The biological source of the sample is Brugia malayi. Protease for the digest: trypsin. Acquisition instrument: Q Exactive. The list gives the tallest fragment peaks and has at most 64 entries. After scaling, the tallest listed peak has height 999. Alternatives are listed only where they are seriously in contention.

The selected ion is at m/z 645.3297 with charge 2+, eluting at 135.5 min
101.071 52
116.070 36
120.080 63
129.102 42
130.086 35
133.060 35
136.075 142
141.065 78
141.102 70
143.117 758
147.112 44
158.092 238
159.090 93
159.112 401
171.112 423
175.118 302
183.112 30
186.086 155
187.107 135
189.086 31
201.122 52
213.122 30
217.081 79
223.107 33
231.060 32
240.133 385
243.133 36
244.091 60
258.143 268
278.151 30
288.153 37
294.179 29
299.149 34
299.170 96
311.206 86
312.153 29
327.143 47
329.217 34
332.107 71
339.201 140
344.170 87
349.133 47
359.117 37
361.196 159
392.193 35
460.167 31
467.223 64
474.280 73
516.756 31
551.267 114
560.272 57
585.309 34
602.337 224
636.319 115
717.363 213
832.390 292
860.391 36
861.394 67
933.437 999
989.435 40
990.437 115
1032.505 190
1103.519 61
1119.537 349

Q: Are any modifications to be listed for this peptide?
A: No, none.

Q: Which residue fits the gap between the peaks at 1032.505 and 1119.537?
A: Gap 87.032: serine (S), residue mass 87.032.

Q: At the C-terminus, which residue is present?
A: Residue: arginine (R).

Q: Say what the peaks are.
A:
y1 +R	175.118
y2 +W	361.196
y3 +L	474.280
y4 +Q	602.337
y5 +D	717.363
y6 +D	832.390
y7 +T	933.437
y7^2	467.223
y8 +V	1032.505
y8^2	516.756
y9 +S	1119.537
y9^2	560.272
b2 +GL	171.112
b3 +S	258.143
y1-17	158.092
y2-17	344.170
y4-17	585.309
y9-18^2	551.267
b3-18	240.133
b4-18	339.201
a2	143.117
precursor-18^2	636.319
int SV-28	159.112
int LS-18	183.112
int SV	187.107
int TD-28	189.086
int LS	201.122
int TD	217.081
int DD	231.060
int DQ	244.091
int SVT	288.153
int TDD	332.107
int DDQ	359.117
int TDDQ	460.167
imm Q	101.071
imm W	159.090

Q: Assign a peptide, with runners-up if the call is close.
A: GLSVTDDQLWR [high, 99%]
Apparently also in the isolation window: NALESYAFNMK (2+), giving y1 147.112, b2 186.086, y2 278.151, b3 299.170, y3 392.193, y7 860.391, y8 989.435